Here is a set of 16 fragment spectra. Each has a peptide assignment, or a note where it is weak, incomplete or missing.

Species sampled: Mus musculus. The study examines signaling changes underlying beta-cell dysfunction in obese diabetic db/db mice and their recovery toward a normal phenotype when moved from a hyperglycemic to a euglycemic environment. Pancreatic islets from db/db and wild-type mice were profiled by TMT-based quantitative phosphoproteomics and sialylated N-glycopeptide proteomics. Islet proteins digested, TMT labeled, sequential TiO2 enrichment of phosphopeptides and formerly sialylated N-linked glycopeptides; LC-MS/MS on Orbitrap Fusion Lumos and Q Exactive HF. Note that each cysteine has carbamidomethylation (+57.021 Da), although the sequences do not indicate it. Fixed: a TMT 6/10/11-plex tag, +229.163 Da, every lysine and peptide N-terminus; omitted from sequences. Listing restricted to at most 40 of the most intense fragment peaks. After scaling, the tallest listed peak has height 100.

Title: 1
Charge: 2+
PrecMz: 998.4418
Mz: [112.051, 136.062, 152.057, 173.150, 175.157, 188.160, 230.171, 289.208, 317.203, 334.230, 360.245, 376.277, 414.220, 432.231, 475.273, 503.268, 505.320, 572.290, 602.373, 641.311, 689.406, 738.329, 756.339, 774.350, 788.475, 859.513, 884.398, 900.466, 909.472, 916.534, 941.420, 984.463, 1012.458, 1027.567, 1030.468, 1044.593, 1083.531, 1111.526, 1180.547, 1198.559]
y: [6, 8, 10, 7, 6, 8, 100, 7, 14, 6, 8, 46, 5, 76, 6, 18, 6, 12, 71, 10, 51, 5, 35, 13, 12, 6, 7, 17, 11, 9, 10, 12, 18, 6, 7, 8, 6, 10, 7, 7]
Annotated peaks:
* 376.277 = y1
* 505.320 = y2
* 602.373 = y3
* 689.406 = y4
* 788.475 = y5
* 859.513 = y6
* 916.534 = y7
* 1044.593 = y8
* 317.203 = b1
* 432.231 = b2
* 503.268 = b3
* 1027.567 = y8-NH3
* 414.220 = b2-H2O
* 572.290 = b4-H3PO4
* 289.208 = a1
* 475.273 = a3
* 230.171 = tag ion
Assignment: SDAS(+79.97)S(+79.97)DQGAVSPEK
Confidence: 0.99
Intensity explained: 66%

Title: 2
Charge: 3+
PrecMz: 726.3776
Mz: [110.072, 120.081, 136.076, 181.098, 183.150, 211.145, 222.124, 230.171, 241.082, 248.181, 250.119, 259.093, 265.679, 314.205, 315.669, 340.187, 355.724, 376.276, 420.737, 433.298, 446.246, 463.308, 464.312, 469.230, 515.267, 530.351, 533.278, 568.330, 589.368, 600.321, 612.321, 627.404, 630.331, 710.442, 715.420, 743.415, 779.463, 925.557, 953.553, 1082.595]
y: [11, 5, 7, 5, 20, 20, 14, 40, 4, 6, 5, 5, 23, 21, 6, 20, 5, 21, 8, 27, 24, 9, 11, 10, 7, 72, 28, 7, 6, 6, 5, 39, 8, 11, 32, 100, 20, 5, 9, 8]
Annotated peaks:
* 376.276 = y1
* 433.298 = y2
* 530.351 = y3
* 265.679 = y3^2
* 627.404 = y4
* 314.205 = y4^2
* 446.246 = b2
* 533.278 = b3
* 630.331 = b4
* 743.415 = b5
* 953.553 = b7
* 1082.595 = b8
* 710.442 = y5-H3PO4
* 355.724 = y5-H3PO4^2
* 515.267 = b3-H2O
* 612.321 = b4-H2O
* 715.420 = a5
* 925.557 = a7
* 183.150 = internal PL-CO
* 211.145 = internal PL
* 241.082 = internal EE-H2O
* 259.093 = internal EE
* 340.187 = internal PLE
* 469.230 = internal PLEE
* 230.171 = tag ion
Assignment: TDSPLPLEEAST(+79.97)PPGK
Confidence: 0.90
Other possibilities: TDSPLPLEEAS(+79.97)TPPGK - 0.05
The doubt is over which residue is modified.
Intensity explained: 82%; Source protein: Transmembrane protein 115 (Tmem115, Q9WUH1)

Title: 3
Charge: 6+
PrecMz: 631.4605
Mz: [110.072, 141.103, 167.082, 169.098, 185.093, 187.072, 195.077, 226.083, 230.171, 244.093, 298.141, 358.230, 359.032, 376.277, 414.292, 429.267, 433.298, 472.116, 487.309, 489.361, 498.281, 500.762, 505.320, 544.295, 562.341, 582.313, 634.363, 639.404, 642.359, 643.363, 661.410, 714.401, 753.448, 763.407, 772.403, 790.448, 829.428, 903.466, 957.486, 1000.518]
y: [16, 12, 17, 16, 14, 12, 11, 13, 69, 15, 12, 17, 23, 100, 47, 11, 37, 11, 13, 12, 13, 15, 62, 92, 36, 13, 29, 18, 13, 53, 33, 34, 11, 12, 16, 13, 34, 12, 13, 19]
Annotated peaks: -
Assignment: unknown

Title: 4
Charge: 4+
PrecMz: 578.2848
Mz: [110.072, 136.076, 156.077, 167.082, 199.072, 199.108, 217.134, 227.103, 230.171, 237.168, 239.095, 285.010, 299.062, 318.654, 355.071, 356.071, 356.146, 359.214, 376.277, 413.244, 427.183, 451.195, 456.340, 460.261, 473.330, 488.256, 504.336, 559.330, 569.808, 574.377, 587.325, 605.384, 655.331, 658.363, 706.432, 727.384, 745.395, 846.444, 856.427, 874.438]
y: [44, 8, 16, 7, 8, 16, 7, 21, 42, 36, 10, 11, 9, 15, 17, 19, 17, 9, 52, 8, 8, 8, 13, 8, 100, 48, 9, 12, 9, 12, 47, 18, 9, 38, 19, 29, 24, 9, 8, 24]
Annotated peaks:
* 376.277 = y1
* 473.330 = y2
* 237.168 = y2^2
* 574.377 = y3
* 359.214 = b1
* 488.256 = b2
* 587.325 = b3
* 658.363 = b4
* 745.395 = b5
* 874.438 = b6
* 727.384 = b5-H2O
* 856.427 = b6-H2O
* 460.261 = a2
* 559.330 = a3
* 846.444 = a6
* 199.108 = internal PT
* 227.103 = internal EP
* 356.146 = internal EPE
* 427.183 = internal PEEA
* 230.171 = tag ion
Assignment: EEVASEPEEAAS(+79.97)PTTPK
Confidence: 0.85
Other possibilities: EEVASEPEEAASPT(+79.97)TPK - 0.10
The doubt is over which residue is modified.
Intensity explained: 68%; Source protein: Nucleolar protein 56 (Nop56, Q9D6Z1)

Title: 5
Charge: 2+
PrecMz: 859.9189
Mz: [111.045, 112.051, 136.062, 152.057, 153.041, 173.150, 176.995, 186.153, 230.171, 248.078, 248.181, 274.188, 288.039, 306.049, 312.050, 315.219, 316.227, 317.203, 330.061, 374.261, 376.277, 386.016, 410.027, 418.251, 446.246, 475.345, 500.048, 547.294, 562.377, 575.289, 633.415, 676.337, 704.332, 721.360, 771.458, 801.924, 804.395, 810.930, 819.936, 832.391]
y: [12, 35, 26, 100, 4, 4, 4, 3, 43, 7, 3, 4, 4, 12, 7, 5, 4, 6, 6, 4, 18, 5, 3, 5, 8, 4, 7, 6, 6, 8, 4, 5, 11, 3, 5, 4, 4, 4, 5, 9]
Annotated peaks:
* 376.277 = y1
* 475.345 = y2
* 562.377 = y3
* 633.415 = y4
* 317.203 = b1
* 446.246 = b2
* 575.289 = b3
* 704.332 = b4
* 832.391 = b5
* 418.251 = a2
* 547.294 = a3
* 676.337 = a4
* 804.395 = a5
* 810.930 = precursor-H3PO4^2
* 230.171 = tag ion
Assignment: SEEEQS(+79.97)SASVK
Confidence: 0.50
Other possibilities: SEEEQSS(+79.97)ASVK - 0.50
The doubt is over which residue is modified.
Source protein: Heterogeneous nuclear ribonucleoproteins C1/C2 (Hnrnpc, Q9Z204)

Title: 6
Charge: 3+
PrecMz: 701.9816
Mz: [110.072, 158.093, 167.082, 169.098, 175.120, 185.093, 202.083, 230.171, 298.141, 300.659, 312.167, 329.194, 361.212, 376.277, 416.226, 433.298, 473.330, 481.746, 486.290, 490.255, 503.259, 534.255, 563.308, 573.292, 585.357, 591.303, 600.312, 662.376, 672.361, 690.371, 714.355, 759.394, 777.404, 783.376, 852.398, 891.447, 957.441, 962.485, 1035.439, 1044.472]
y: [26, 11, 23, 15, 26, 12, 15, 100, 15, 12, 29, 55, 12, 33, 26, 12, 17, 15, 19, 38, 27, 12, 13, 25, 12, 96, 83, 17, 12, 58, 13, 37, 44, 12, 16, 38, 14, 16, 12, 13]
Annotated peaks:
* 175.120 = y1
* 329.194 = y3
* 416.226 = y4
* 503.259 = y5
* 600.312 = y6
* 300.659 = y6^2
* 714.355 = y7
* 361.212 = b1
* 490.255 = b2
* 591.303 = b3
* 690.371 = b4
* 777.404 = b5
* 891.447 = b6
* 962.485 = b7
* 158.093 = y1-NH3
* 312.167 = y3-NH3
* 783.376 = y8-H3PO4
* 957.441 = y10-H3PO4
* 1044.472 = y11-H3PO4
* 573.292 = b3-H2O
* 672.361 = b4-H2O
* 759.394 = b5-H2O
* 563.308 = a3
* 662.376 = a4
* 167.082 = internal PS-H2O
* 185.093 = internal PS
* 202.083 = internal SN
* 230.171 = tag ion
Assignment: METVSNASSSS(+79.97)NPSSPGR
Confidence: 0.85
Other possibilities: METVSNASSS(+79.97)SNPSSPGR - 0.10
The doubt is over which residue is modified.
Intensity explained: 81%; Source protein: Sister chromatid cohesion protein PDS5 homolog B (Pds5b, Q4VA53)

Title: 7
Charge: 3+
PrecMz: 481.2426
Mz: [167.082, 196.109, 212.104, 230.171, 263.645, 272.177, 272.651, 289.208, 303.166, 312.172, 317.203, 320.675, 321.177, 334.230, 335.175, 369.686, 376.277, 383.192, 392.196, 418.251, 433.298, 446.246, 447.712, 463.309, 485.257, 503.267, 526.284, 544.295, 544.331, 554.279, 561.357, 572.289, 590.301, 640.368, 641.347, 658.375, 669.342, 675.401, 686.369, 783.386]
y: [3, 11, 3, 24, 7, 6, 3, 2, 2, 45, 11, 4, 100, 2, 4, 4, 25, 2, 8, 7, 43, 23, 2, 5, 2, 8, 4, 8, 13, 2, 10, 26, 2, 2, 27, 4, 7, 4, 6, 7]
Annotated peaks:
* 376.277 = y1
* 433.298 = y2
* 561.357 = y3
* 675.401 = y4
* 317.203 = b1
* 446.246 = b2
* 503.267 = b3
* 544.331 = y3-NH3
* 658.375 = y4-NH3
* 485.257 = b3-H2O
* 572.289 = b4-H3PO4
* 669.342 = b5-H3PO4
* 783.386 = b6-H3PO4
* 289.208 = a1
* 418.251 = a2
* 212.104 = internal PN
* 230.171 = tag ion
Assignment: SEGS(+79.97)PNQGK
Confidence: 0.99
Intensity explained: 46%; Source protein: Ribosome-binding protein 1 (Rrbp1, Q99PL5)

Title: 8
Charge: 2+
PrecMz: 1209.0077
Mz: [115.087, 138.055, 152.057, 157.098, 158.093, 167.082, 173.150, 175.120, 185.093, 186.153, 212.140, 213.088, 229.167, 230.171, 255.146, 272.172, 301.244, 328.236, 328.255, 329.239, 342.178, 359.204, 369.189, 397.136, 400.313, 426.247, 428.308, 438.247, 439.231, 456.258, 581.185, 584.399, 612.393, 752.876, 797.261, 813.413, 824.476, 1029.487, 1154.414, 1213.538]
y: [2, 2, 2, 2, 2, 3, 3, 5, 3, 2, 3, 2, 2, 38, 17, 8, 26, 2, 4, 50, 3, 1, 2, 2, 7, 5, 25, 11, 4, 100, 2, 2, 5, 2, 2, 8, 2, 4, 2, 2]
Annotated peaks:
* 175.120 = y1
* 272.172 = y2
* 359.204 = y3
* 456.258 = y4
* 813.413 = y7
* 1029.487 = y9
* 329.239 = b1
* 428.308 = b2
* 612.393 = b4
* 824.476 = b6
* 158.093 = y1-NH3
* 255.146 = y2-NH3
* 342.178 = y3-NH3
* 438.247 = y4-H2O
* 439.231 = y4-NH3
* 1213.538 = y11-H3PO4
* 301.244 = a1
* 400.313 = a2
* 584.399 = a4
* 157.098 = internal PS-CO
* 167.082 = internal PS-H2O
* 185.093 = internal PS
* 213.088 = internal PD
* 230.171 = tag ion
Assignment: VVPSPDS(+79.97)DS(+79.97)DTDLEDPSPR
Confidence: 0.95
Intensity explained: 89%; Source protein: Carbohydrate-responsive element-binding protein (Mlxipl, Q99MZ3)

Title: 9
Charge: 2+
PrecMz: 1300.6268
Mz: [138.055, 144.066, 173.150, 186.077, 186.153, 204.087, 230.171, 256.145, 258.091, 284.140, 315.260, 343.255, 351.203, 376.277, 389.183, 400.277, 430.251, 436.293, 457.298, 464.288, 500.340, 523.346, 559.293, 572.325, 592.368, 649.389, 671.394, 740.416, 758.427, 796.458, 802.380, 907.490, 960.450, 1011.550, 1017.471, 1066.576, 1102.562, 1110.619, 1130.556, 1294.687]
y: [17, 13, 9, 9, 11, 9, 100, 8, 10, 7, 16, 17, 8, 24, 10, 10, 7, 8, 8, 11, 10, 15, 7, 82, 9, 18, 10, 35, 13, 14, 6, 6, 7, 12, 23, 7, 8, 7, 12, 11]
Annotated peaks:
* 376.277 = y1
* 523.346 = y2
* 343.255 = b1
* 400.277 = b2
* 457.298 = b3
* 572.325 = b4
* 671.394 = b5
* 758.427 = b6
* 592.368 = y3-H3PO4
* 649.389 = y4-H3PO4
* 796.458 = y5-H3PO4
* 1011.550 = y7-H3PO4
* 1110.619 = y8-H3PO4
* 740.416 = b6-H2O
* 1066.576 = b9-H3PO4
* 1294.687 = b11-H3PO4
* 315.260 = a1
* 230.171 = tag ion
Assignment: LGGDVSPT(+79.97)QIDVSQFGS(+79.97)FK
Confidence: 0.65
Other possibilities: LGGDVS(+79.97)PTQIDVSQFGS(+79.97)FK - 0.35
The doubt is over which residue is modified.
Source protein: Microtubule-associated protein 1B (Map1b, P14873)

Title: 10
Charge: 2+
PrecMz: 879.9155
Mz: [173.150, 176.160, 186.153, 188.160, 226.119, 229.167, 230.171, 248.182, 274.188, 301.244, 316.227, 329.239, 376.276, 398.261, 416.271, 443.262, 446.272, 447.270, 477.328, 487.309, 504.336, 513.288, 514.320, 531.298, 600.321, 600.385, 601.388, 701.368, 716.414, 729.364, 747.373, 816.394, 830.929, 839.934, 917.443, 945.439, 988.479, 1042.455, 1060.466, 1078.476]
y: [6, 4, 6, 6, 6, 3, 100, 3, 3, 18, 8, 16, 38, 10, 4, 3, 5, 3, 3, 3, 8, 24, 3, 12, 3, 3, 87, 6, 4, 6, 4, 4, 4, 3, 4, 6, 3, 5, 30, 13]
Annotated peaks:
* 376.276 = y1
* 504.336 = y2
* 601.388 = y3
* 716.414 = y4
* 329.239 = b1
* 416.271 = b2
* 531.298 = b3
* 747.373 = b5
* 487.309 = y2-NH3
* 398.261 = b2-H2O
* 513.288 = b3-H2O
* 600.321 = b4-H2O
* 729.364 = b5-H2O
* 816.394 = b6-H3PO4
* 945.439 = b7-H3PO4
* 1060.466 = b8-H3PO4
* 301.244 = a1
* 830.929 = precursor-H3PO4^2
* 226.119 = internal PQ
* 230.171 = tag ion
Assignment: VSDSES(+79.97)EDPQK
Confidence: 0.75
Other possibilities: VSDS(+79.97)ESEDPQK - 0.25
The doubt is over which residue is modified.
Source protein: Protein IWS1 homolog (Iws1, Q8C1D8)

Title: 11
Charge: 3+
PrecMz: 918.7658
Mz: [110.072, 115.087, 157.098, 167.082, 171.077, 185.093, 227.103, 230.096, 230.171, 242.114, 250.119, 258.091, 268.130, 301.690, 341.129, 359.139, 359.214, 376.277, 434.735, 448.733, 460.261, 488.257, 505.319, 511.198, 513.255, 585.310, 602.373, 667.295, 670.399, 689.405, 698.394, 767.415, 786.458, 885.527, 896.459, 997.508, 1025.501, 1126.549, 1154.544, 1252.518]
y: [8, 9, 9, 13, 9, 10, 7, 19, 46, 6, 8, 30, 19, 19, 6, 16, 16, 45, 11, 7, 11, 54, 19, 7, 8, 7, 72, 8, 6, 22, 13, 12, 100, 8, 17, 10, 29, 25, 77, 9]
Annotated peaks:
* 376.277 = y1
* 505.319 = y2
* 602.373 = y3
* 301.690 = y3^2
* 689.405 = y4
* 786.458 = y5
* 885.527 = y6
* 359.214 = b1
* 488.257 = b2
* 585.310 = b3
* 698.394 = b4
* 1252.518 = b8
* 767.415 = b5-H3PO4
* 896.459 = b6-H3PO4
* 1025.501 = b7-H3PO4
* 1154.544 = b8-H3PO4
* 460.261 = a2
* 670.399 = a4
* 157.098 = internal PS-CO
* 167.082 = internal PS-H2O
* 185.093 = internal PS
* 227.103 = internal EP
* 230.096 = internal PC-CO
* 258.091 = internal PC
* 341.129 = internal PCT-H2O
* 359.139 = internal PCT
* 230.171 = tag ion
Assignment: EEPLS(+79.97)EEEPCTSTAVPSPEK
Confidence: 0.99
Intensity explained: 84%; Source protein: Nucleolar protein 58 (Nop58, Q6DFW4)

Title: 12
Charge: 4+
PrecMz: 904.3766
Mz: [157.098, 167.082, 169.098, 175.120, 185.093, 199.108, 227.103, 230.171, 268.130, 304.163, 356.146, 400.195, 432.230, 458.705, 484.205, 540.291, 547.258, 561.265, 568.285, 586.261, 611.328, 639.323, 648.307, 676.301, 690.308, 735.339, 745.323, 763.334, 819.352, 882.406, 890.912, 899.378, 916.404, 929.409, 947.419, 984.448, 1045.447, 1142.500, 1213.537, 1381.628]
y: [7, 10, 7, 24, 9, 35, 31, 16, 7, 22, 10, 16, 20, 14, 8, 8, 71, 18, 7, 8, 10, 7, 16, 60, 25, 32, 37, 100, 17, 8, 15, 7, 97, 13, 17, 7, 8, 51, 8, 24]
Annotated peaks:
* 175.120 = y1
* 304.163 = y2
* 561.265 = y4
* 690.308 = y5
* 819.352 = y6
* 916.404 = y7
* 458.705 = y7^2
* 1045.447 = y8
* 1142.500 = y9
* 1213.537 = y10
* 1381.628 = y12
* 890.912 = y15^2
* 432.230 = b2
* 547.258 = b3
* 676.301 = b4
* 763.334 = b5
* 947.419 = b7
* 899.378 = y7-NH3
* 882.406 = y15-NH3^2
* 745.323 = b5-H2O
* 929.409 = b7-H2O
* 648.307 = a4
* 735.339 = a5
* 157.098 = internal SP-CO
* 167.082 = internal SP-H2O
* 169.098 = internal PA
* 185.093 = internal SP
* 199.108 = internal PE-CO
* 227.103 = internal PE
* 356.146 = internal EPE
* 400.195 = internal DQR
* 484.205 = internal PEEQ
* 230.171 = tag ion
Assignment: SDDESPSTS(+79.97)SGSSDADQRDPAAPEPEEQEER
Confidence: 0.35
Other possibilities: SDDESPSTSS(+79.97)GSSDADQRDPAAPEPEEQEER - 0.15; SDDESPSTSSGSS(+79.97)DADQRDPAAPEPEEQEER - 0.15; SDDESPSTSSGS(+79.97)SDADQRDPAAPEPEEQEER - 0.15
The doubt is over which residue is modified.
Source protein: Ubiquitin-conjugating enzyme E2 E3 (Ube2e3, P52483)

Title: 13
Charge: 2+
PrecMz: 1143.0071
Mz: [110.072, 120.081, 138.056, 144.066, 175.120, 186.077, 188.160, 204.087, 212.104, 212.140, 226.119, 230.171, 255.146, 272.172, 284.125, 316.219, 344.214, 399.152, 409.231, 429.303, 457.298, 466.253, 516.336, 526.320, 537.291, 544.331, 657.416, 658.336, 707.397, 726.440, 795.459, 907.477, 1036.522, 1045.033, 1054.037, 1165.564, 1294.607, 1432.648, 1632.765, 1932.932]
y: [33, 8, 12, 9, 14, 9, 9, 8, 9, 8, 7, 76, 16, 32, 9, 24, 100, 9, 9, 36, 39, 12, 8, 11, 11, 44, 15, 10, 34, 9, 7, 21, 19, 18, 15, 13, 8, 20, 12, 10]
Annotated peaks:
* 175.120 = y1
* 272.172 = y2
* 409.231 = y3
* 466.253 = y4
* 537.291 = y5
* 707.397 = y7
* 907.477 = y9
* 1036.522 = y10
* 1165.564 = y11
* 1294.607 = y12
* 344.214 = b1
* 457.298 = b2
* 544.331 = b3
* 657.416 = b4
* 255.146 = y2-NH3
* 526.320 = b3-H2O
* 726.440 = b5-H3PO4
* 316.219 = a1
* 429.303 = a2
* 516.336 = a3
* 110.072 = Imm-H
* 230.171 = tag ion
Assignment: NISLS(+79.97)S(+79.97)EEEAEGLAGHPR
Confidence: 0.99
Intensity explained: 76%; Source protein: Rab-like protein 6 (Rabl6, Q5U3K5)

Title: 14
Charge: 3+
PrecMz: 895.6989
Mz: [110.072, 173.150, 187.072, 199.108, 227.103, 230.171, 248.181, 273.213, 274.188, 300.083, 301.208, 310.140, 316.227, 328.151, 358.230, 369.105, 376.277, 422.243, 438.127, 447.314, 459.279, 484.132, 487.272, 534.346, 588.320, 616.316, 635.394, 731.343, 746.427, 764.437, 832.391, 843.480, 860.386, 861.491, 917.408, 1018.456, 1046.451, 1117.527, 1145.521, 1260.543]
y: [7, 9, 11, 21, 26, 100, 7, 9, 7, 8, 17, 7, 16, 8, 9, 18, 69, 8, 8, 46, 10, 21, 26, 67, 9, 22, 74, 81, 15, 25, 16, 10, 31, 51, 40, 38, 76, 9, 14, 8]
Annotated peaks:
* 376.277 = y1
* 447.314 = y2
* 534.346 = y3
* 635.394 = y4
* 764.437 = y5
* 861.491 = y6
* 301.208 = b1
* 358.230 = b2
* 487.272 = b3
* 616.316 = b4
* 731.343 = b5
* 860.386 = b6
* 917.408 = b7
* 1046.451 = b8
* 1145.521 = b9
* 1260.543 = b10
* 746.427 = y5-H2O
* 843.480 = y6-H2O
* 422.243 = y6-H2O^2
* 273.213 = a1
* 459.279 = a3
* 588.320 = a4
* 832.391 = a6
* 1018.456 = a8
* 1117.527 = a9
* 187.072 = internal GE
* 199.108 = internal PE-CO
* 227.103 = internal PE
* 310.140 = internal PET-H2O
* 328.151 = internal PET
* 230.171 = tag ion
Assignment: AGEEDEGEVDS(+79.97)DS(+79.97)DPETSAK
Confidence: 0.99
Intensity explained: 90%

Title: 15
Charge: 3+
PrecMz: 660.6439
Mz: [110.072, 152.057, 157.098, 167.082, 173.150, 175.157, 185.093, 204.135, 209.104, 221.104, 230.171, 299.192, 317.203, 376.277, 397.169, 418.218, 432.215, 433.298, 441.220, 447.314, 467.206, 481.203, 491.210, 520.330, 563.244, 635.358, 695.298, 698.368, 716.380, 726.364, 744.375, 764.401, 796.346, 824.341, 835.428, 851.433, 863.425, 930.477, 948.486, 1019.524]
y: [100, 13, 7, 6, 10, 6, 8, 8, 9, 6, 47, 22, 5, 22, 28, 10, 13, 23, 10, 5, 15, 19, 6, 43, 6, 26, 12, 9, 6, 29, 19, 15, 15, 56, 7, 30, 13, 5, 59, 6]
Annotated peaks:
* 376.277 = y1
* 433.298 = y2
* 520.330 = y3
* 635.358 = y4
* 764.401 = y5
* 851.433 = y6
* 948.486 = y7
* 1019.524 = y8
* 397.169 = b1
* 695.298 = b5
* 824.341 = b6
* 481.203 = b7^2
* 930.477 = y7-H2O
* 563.244 = b3-H2O
* 726.364 = b6-H3PO4
* 863.425 = b7-H3PO4
* 432.215 = b7-H3PO4^2
* 796.346 = a6
* 157.098 = internal PS-CO
* 167.082 = internal PS-H2O
* 185.093 = internal PS
* 209.104 = internal HA
* 110.072 = Imm-H
* 230.171 = tag ion
Assignment: S(+79.97)PSGGEHAPSEDSGK
Confidence: 0.98
Intensity explained: 79%; Source protein: Phosphatidylinositol-3-phosphate phosphatase MTMR7 (Mtmr7, Q9Z2C9)

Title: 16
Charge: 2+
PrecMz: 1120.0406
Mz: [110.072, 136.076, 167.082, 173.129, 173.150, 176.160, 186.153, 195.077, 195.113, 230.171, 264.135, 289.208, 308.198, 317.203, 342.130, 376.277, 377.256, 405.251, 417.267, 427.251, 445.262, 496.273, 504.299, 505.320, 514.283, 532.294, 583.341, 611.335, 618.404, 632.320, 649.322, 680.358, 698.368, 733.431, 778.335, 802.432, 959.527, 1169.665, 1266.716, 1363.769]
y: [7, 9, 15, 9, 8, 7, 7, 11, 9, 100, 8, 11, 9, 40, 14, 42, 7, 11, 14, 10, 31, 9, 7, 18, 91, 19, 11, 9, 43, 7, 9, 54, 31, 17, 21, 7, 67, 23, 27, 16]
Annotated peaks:
* 376.277 = y1
* 505.320 = y2
* 618.404 = y3
* 733.431 = y4
* 959.527 = y6
* 1169.665 = y8
* 1266.716 = y9
* 1363.769 = y10
* 317.203 = b1
* 445.262 = b2
* 427.251 = b2-H2O
* 514.283 = b3-H3PO4
* 611.335 = b4-H3PO4
* 778.335 = b5-H3PO4
* 289.208 = a1
* 417.267 = a2
* 195.113 = internal PP
* 308.198 = internal PPL
* 342.130 = internal PED
* 405.251 = internal PPPL
* 649.322 = internal PPLPED
* 230.171 = tag ion
Assignment: SQS(+79.97)PS(+79.97)PPPLPEDLEK
Confidence: 0.99
Intensity explained: 73%; Source protein: Apoptotic chromatin condensation inducer in the nucleus (Acin1, Q9JIX8)